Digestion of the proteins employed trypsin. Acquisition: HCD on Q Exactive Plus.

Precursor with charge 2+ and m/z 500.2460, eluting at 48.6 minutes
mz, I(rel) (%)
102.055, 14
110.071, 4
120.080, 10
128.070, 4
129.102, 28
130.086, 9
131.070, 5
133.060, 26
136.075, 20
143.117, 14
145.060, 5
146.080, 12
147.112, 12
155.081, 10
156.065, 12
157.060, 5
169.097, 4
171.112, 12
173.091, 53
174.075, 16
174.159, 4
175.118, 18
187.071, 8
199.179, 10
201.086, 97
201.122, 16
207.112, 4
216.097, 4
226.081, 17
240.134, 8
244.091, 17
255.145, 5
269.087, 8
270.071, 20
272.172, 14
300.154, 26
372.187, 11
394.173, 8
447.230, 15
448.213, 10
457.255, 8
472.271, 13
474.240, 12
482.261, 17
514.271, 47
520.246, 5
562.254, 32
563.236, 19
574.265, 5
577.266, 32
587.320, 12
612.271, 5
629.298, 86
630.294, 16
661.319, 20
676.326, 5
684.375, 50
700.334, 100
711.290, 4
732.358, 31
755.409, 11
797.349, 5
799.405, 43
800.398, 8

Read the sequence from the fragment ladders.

Since the precursor at m/z 500.2460 has charge 2+, its neutral mass is 998.477 Da.

The y series is read from the C-terminus and starts from water plus a proton (19.018):
y1 175.118: +156.100 = R
y2 272.172: +97.054 = P
y4 457.255: +185.083 = tentatively A + N, or G + Q, order unknown
y5 514.271: +57.016 = G
y6 629.298: +115.027 = a gap consistent with D
y7 700.334: +71.036 = A
y8 799.405: +99.071 = V
What remains between the final y ion and the whole peptide (MH+)? 200.08 = tentatively A + E, or C + P, order unknown

The b series is read from the N-terminus and starts from a proton (1.007):
b2 201.086: +200.079 = tentatively A + E, or C + P, order unknown
b3 300.154: +99.068 = V

These singly charged ions give only part of the sequence: [gap 200.079]VA[gap 115.027]G[gap 185.083]PR.

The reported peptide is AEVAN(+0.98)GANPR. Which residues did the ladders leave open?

The gap of 200.079 is AE, calculated 200.080.
The gap of 115.027 is N(+0.98), calculated 115.027.
The gap of 185.083 is AN, calculated 185.080.
Total: 998.478 Da calculated, 998.477 Da from the precursor.

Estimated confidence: 0.99
Interpreted peaks: 175.118 y1 | 272.172 y2 | 457.255 y4 | 514.271 y5 | 629.298 y6 | 700.334 y7 | 799.405 y8 | 201.086 b2 | 300.154 b3 | 255.145 y2-NH3 | 612.271 y6-NH3 | 711.290 b8-NH3 | 173.091 a2 | 143.117 internal-VA-CO | 171.112 internal-VA | 187.071 internal-AN(+0.98) | 244.091 internal-AN(+0.98)G | 102.055 imm. E